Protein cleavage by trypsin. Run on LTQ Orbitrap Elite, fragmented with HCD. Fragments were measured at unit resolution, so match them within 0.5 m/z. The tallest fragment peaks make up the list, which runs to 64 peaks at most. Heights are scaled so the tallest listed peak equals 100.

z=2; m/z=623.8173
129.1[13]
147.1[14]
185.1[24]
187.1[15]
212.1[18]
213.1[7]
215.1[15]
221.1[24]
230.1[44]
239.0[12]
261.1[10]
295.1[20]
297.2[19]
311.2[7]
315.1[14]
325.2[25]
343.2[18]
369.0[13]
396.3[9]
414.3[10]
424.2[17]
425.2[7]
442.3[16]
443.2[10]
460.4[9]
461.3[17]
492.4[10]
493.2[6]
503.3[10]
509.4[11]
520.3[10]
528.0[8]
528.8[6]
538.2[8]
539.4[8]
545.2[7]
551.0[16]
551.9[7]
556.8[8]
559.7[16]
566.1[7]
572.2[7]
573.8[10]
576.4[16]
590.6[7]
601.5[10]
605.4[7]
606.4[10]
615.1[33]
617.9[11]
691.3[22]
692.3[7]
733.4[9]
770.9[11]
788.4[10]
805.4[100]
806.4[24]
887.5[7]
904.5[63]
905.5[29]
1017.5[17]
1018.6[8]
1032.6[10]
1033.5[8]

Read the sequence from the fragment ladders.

The neutral mass is 1245.620 Da for the 2+ precursor at m/z 623.8173.

y ladder, starting at 19.018 for water plus a proton, read from the C-terminus:
y1 147.1: +128.1 = K/Q
y2 261.1: +114.0 = N
y4 461.3: +200.2 = a gap (could be A + E, or C + P, or L/I + S, or T + V, in either order)
y5 576.4: +115.1 = D
y6 691.3: +114.9 = D
y7 805.4: +114.1 = N
y8 904.5: +99.1 = V
y9 1017.5: +113.0 = L/I
Last y ion to MH+: 229.1 = a gap (could be D + N, or K/Q + T, in either order)

b series read N-terminus first; origin at a proton (1.007):
b ion 129.1: +128.1 = a gap (could be K/Q, or A + G, in either order)
b ion 230.1: +101.0 = T
b ion 343.2: +113.1 = L/I
b ion 442.3: +99.1 = V

These singly charged ions give only part of the sequence: [gap 128.1]TLVNDD[gap 200.2]N(K/Q). L = Leu or Ile.

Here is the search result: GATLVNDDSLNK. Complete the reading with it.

Gap 128.1 -> GA (128.059)
Gap 200.2 -> SL (200.116)
Its calculated mass is 1245.620 Da, and the precursor gives 1245.620.

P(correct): 99%
Annotated peaks:
* 129.1 = b_2
* 147.1 = y_1
* 212.1 = b_3-H2O
* 230.1 = b_3
* 261.1 = y_2
* 315.1 = a_4
* 325.2 = b_4-H2O
* 343.2 = b_4
* 414.3 = a_5
* 424.2 = b_5-H2O
* 442.3 = b_5
* 461.3 = y_4
* 509.4 = y_9++
* 538.2 = b_6-H2O
* 576.4 = y_5
* 615.1 = precursor-H2O++
* 691.3 = y_6
* 692.3 = y_6 isotope
* 805.4 = y_7
* 806.4 = y_7 isotope
* 887.5 = y_8-NH3
* 904.5 = y_8
* 905.5 = y_8 isotope
* 1017.5 = y_9
* 1018.6 = y_9 isotope